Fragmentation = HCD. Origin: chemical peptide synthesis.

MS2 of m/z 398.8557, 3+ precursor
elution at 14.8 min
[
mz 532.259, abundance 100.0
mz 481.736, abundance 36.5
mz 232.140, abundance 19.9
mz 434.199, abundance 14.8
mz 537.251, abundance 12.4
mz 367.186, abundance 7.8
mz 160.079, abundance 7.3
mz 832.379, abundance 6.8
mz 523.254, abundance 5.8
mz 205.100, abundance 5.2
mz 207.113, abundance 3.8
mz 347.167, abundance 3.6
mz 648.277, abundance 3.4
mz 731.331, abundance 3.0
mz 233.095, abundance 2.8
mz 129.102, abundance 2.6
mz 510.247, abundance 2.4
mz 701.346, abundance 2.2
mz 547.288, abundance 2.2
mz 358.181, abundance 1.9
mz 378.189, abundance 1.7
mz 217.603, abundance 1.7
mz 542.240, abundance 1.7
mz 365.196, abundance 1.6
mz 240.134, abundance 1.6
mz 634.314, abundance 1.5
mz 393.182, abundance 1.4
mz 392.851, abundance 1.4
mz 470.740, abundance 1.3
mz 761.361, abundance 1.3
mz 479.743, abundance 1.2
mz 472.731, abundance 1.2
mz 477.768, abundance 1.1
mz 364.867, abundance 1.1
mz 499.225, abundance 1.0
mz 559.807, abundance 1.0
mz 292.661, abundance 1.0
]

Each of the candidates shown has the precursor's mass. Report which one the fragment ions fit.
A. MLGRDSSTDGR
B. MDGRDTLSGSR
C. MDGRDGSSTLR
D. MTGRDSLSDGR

Answer: D (MTGRDSLSDGR). The b and y ions that match come to 3 for A, 1 for B, 1 for C and 11 for D.

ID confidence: 99%
Explained peaks:
205.100	a2
217.603	y4 2+
232.140	y2
233.095	b2
347.167	y3
392.851	precursor-H2O 3+
393.182	precursor-NH3 3+
434.199	y4
472.731	y9-H2O 2+
481.736	y9 2+
523.254	y10-H2O 2+
532.259	y10 2+
547.288	y5
634.314	y6
648.277	b6
731.331	y7-H2O
761.361	b7